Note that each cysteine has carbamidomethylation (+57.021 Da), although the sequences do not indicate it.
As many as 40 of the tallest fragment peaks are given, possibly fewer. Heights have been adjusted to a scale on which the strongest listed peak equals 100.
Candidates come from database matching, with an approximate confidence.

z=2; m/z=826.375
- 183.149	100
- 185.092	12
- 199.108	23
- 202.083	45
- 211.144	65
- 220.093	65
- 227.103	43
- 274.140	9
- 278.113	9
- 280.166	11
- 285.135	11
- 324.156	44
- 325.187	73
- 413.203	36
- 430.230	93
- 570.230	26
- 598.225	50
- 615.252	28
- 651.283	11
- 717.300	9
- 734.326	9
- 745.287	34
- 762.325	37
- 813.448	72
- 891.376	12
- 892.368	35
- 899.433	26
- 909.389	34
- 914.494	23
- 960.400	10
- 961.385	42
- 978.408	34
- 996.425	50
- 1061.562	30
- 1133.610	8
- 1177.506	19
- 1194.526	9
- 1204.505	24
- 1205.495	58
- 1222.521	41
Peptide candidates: {"QDAYHFFSPEPLNS": "90%"}
PTMs: none | Molecular formula: C76H102N18O24 | Calculated monoisotopic mass: 1650.7314 Da | Intensity explained: 79% | Backbone bonds with an ion: 6 of 13 | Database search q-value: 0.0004 | Source protein: Membrane-spanning 4-domains subfamily A member 6D (Ms4a6d, Q99N07) | Organism: Mus musculus | Measured neutral mass: 1650.735 Da | Order not shown by the fragments: Q1-H5, P9-E10, P11-L12, N13-S14
Ion assignments: 220.093 (y2), 430.230 (y4), 615.252 (b5), 762.325 (b6), 909.389 (b7), 996.425 (b8), 1222.521 (b10), 202.083 (y2-H2O), 413.203 (y4-NH3), 598.225 (b5-NH3), 745.287 (b6-NH3), 891.376 (b7-H2O), 892.368 (b7-NH3), 978.408 (b8-H2O), 1204.505 (b10-H2O), 1205.495 (b10-NH3), 651.283 (b11-H2O^2), 734.326 (a6), 1194.526 (a10), 183.149 (internal PL-CO), 185.092 (internal SP), 199.108 (internal PE-CO), 211.144 (internal PL), 227.103 (internal PE), 285.135 (internal HF), 324.156 (internal PEP), 325.187 (internal PLN)

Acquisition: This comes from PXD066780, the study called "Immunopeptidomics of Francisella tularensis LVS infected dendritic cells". Digestion enzyme: none used. The data come from Q Exactive.